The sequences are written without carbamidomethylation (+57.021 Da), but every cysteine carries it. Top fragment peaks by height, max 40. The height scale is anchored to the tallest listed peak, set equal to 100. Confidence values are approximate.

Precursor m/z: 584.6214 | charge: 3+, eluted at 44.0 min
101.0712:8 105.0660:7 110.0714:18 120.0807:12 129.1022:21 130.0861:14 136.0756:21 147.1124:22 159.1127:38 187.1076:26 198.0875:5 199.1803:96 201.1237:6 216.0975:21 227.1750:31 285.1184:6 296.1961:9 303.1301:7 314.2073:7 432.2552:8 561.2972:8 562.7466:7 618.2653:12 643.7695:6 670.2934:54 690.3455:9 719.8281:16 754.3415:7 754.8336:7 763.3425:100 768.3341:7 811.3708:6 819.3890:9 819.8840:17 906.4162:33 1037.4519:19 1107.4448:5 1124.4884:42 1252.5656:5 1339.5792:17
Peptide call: LLSVSQSMSEEEREK [confident]
Modifications: none
Molecular formula: C71H122N20O29S
Error: +0.9 ppm
Backbone bonds with an ion: 12 of 14
Observed mass: 1750.842 Da
Stretches of unproven order: S5-Q6, R13-E14
Assigned peaks: y13 2+ 763.3425, a2 199.1803, y11 2+ 670.2934, y9 1124.4884, SV-CO internal 159.1127, y7 906.4162, b2 227.1750, SV internal 187.1076, y1 147.1124, y1-H2O 129.1022, SQ internal 216.0975, y8 1037.4519, y14 2+ 819.8840, y11 1339.5792, y12 2+ 719.8281, y1-NH3 130.0861, y10-NH3 2+ 618.2653, b3-H2O 296.1961, y6 819.3890, y5 690.3455, y3 432.2552, y4 561.2972, Imm-Q 101.0712, y13-NH3 2+ 754.8336, SQS internal 303.1301, y9 2+ 562.7466, y13-H2O 2+ 754.3415, b3 314.2073, LS internal 201.1237, SQS-H2O internal 285.1184, y14-NH3 2+ 811.3708, SQ-H2O internal 198.0875

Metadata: Species: Homo sapiens. Conditions of this sample: method: Q Exactive, LC-MS/MS. Note that fragmentation was by HCD.